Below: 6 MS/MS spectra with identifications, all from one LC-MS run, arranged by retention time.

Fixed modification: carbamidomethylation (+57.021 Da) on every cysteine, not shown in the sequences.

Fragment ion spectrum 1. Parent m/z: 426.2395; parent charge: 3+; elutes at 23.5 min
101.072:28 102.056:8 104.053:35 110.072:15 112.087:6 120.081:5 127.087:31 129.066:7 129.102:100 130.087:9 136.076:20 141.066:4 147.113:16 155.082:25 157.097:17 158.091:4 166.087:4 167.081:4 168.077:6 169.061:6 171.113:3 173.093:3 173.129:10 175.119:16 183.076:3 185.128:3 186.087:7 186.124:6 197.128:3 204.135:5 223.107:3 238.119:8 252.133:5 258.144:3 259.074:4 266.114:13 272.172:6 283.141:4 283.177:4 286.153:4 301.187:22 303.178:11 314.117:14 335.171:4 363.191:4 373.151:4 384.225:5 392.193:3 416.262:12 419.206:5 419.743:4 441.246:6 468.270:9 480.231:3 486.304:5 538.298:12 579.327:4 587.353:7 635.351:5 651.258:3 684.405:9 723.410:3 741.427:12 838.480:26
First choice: GVQGPPGPTGKPGK
Est. probability: 99%
Chemical formula: C56H93N17O17 | Precursor neutral mass: 1275.697 Da
Fragment matches: Imm-Q = 101.072, a(2) = 129.102, y(1)-NH3 = 130.087, y(1) = 147.113, b(2) = 157.097, y(2)-H2O = 186.124, y(2) = 204.135, int. GPP = 252.133, int. QGP = 283.141, y(3)-H2O = 283.177, y(3) = 301.187, int. PTGK = 384.225, y(9)(2+) = 419.743, y(10)(2+) = 468.270, y(5) = 486.304, int. PGPTGK = 538.298, y(6) = 587.353, y(7) = 684.405, y(8)-H2O = 723.410, y(8) = 741.427, y(9) = 838.480

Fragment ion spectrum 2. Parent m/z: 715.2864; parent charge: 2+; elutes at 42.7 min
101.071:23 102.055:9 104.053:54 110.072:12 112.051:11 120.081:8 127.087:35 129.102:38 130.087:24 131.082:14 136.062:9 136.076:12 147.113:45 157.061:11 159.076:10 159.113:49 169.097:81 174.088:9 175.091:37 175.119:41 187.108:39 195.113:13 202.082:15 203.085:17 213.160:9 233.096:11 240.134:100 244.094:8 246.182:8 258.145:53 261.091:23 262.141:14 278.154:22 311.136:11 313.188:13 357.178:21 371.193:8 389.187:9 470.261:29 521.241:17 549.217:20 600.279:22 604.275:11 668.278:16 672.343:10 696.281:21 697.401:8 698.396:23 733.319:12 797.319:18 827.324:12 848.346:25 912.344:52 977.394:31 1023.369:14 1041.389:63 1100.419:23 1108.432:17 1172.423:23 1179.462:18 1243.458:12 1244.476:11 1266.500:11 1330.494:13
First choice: VSAMEDEM[+15.9949]NEMK
Est. probability: 98%
Chemical formula: C55H92N14O24S3 | Precursor neutral mass: 1428.558 Da
Fragment matches: Imm-E = 102.055, Imm-M = 104.053, y(1)-H2O = 129.102, y(1)-NH3 = 130.087, int. SA-CO = 131.082, y(1) = 147.113, int. SA = 159.076, a(2) = 159.113, b(2)-H2O = 169.097, int. AM-CO = 175.091, b(2) = 187.108, int. AM = 203.085, int. ME-CO = 233.096, b(3)-H2O = 240.134, int. NE = 244.094, b(3) = 258.145, int. ME = 261.091, y(2) = 278.154, b(4) = 389.187, y(4) = 521.241, y(5)-CH4SO = 604.275, y(5) = 668.278, y(6)-CH4SO = 733.319, y(6) = 797.319, y(7)-CH4SO = 848.346, y(7) = 912.344, y(8)-CH4SO = 977.394, b(9) = 1023.369, y(8) = 1041.389, y(9)-CH4SO = 1108.432, y(9) = 1172.423, y(10)-CH4SO = 1179.462, y(10) = 1243.458, y(11)-CH4SO = 1266.500, y(11) = 1330.494

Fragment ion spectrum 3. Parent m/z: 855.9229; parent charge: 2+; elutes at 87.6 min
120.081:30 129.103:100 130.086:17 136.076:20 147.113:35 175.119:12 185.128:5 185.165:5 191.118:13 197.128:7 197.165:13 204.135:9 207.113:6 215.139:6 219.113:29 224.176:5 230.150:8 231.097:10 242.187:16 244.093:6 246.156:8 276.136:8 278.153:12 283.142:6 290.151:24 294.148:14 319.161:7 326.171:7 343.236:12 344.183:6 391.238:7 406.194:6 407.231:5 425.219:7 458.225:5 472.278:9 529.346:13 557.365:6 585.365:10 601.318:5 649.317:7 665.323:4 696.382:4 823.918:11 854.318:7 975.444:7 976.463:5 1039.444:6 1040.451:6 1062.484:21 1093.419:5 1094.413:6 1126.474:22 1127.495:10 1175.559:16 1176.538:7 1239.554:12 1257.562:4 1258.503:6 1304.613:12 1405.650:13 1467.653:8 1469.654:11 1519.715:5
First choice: KLTELSMQDEELM[+15.9949]K
Est. probability: 98%
Chemical formula: C71H123N17O27S2 | Precursor neutral mass: 1709.831 Da
Fragment matches: y(1)-H2O = 129.103, y(1)-NH3 = 130.086, y(1) = 147.113, b(2)-H2O = 224.176, y(2)-CH4SO = 230.150, b(2) = 242.187, y(2)-H2O = 276.136, y(2) = 294.148, int. LTE-H2O = 326.171, b(3) = 343.236, int. LTE = 344.183, y(3) = 407.231, b(4) = 472.278, a(5) = 557.365, b(5) = 585.365, y(5)-CH4SO = 601.318, y(5) = 665.323, prec-CH4SO(2+) = 823.918, y(8)-CH4SO = 975.444, y(8) = 1039.444, y(8) iso1 = 1040.451, y(9)-CH4SO = 1062.484, y(9) = 1126.474, b(10) = 1175.559, y(10) = 1239.554, b(11) = 1304.613, y(12)-CH4SO = 1405.650, y(12) = 1469.654

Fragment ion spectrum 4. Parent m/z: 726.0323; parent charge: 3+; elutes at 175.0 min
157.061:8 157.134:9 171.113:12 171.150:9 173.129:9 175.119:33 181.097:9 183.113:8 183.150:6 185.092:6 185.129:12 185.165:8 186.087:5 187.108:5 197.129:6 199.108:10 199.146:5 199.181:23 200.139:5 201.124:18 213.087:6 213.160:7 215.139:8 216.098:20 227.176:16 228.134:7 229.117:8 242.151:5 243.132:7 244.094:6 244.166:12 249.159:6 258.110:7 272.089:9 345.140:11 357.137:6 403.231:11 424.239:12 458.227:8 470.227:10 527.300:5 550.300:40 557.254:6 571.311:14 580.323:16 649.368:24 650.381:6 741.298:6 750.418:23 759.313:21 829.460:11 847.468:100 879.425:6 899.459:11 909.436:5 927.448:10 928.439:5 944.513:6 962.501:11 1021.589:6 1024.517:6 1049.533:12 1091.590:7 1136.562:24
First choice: LLSQEPSN[+0.9840]GISSDPTVFLDR
Est. probability: 98%
Chemical formula: C94H150N24O35 | Precursor neutral mass: 2175.075 Da
Fragment matches: int. GI = 171.113, int. LS-CO = 173.129, y(1) = 175.119, int. PT-H2O = 181.097, int. LS-H2O = 183.113, int. PS = 185.092, int. PT = 199.108, a(2) = 199.181, int. LS = 201.124, int. DP = 213.087, int. SQ = 216.098, b(2) = 227.176, int. LD = 229.117, int. QE = 258.110, int. SQE = 345.140, y(3) = 403.231, y(7)(2+) = 424.239, int. LSQE = 458.227, int. PSN[+0.9840]GI = 470.227, y(4) = 550.300, b(5) = 571.311, y(5) = 649.368, y(6) = 750.418, y(7)-H2O = 829.460, y(7) = 847.468, b(9)-H2O = 909.436, b(9) = 927.448, y(8) = 962.501, y(9) = 1049.533, y(10) = 1136.562

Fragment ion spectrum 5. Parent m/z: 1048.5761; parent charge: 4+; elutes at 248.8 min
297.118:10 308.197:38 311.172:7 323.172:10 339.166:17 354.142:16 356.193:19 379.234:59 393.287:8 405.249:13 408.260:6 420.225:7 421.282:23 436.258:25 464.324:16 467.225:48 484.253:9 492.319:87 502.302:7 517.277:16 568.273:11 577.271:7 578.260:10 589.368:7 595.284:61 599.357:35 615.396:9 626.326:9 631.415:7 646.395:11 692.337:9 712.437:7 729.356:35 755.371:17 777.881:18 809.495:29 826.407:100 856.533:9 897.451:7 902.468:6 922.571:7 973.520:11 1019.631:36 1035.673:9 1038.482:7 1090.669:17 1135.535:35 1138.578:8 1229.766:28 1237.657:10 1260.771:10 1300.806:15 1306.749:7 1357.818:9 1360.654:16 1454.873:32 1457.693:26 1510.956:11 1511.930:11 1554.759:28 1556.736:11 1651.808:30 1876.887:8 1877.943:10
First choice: [-17.0265]-QLGGQQPPLALPPPPPLPLPLPLPQPPPPQPPADEQPEPR
Est. probability: 90%
Chemical formula: C197H304N48O53 | Precursor neutral mass: 4190.275 Da
Fragment matches: int. PPL = 308.197, a(4) = 311.172, int. QPP = 323.172, b(4) = 339.166, int. LGGQ = 356.193, int. PPLA = 379.234, int. LPPP = 405.249, int. PQPP = 420.225, int. PLPL = 421.282, int. QPPL = 436.258, b(5) = 467.225, int. PPLAL = 492.319, int. PPPPL = 502.302, int. PQPPP = 517.277, y(10)(2+) = 568.273, b(6)-H2O = 577.271, b(6)-NH3 = 578.260, int. PPLALP = 589.368, b(6) = 595.284, int. PPPPPL = 599.357, y(5) = 626.326, int. PLPLPL = 631.415, int. PLPLPQ = 646.395, b(7) = 692.337, y(13)(2+) = 729.356, y(6) = 755.371, y(14)(2+) = 777.881, y(15)(2+) = 826.407, b(9) = 902.468, b(10) = 973.520, y(9) = 1038.482, y(10) = 1135.535, y(12) = 1360.654, y(13) = 1457.693, y(14) = 1554.759, y(15) = 1651.808

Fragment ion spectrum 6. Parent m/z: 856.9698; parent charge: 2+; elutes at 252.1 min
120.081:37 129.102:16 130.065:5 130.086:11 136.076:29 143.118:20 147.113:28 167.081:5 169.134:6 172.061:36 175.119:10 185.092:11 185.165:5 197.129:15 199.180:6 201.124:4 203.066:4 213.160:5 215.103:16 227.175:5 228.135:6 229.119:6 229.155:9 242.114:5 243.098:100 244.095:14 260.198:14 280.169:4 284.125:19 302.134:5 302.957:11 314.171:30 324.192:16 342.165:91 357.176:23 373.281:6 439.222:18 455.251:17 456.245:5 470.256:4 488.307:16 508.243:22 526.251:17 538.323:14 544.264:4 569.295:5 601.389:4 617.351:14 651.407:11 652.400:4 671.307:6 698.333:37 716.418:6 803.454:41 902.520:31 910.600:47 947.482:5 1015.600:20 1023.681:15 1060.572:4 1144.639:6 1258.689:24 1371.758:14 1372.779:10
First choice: [+42.0106]-EAVLNELVSVEDLLK
Est. probability: 99%
Chemical formula: C76H129N17O27 | Precursor neutral mass: 1711.925 Da
Fragment matches: y(1)-H2O = 129.102, y(1)-NH3 = 130.086, y(1) = 147.113, b(1) = 172.061, int. VL-CO = 185.165, int. LL-CO = 199.180, int. VE-CO = 201.124, int. VL = 213.160, a(2) = 215.103, int. LL = 227.175, int. LN = 228.135, int. VE = 229.119, b(2) = 243.098, int. NE = 244.095, y(2) = 260.198, a(3) = 314.171, b(3) = 342.165, int. LNE = 357.176, y(3) = 373.281, b(4) = 455.251, int. VLNE = 456.245, y(4) = 488.307, b(5) = 569.295, y(5) = 617.351, b(6) = 698.333, y(6) = 716.418, y(7) = 803.454, y(8) = 902.520, y(9) = 1015.600, y(10) = 1144.639, y(11) = 1258.689, y(12) = 1371.758

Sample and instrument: The material is from Homo sapiens. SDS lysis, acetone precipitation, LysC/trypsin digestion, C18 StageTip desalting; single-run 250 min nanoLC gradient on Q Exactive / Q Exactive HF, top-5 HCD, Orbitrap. Recorded for this sample: material: cell line; strain: COV318. Enzymatic digestion was performed using trypsin. For these spectra the fragmentation method was HCD.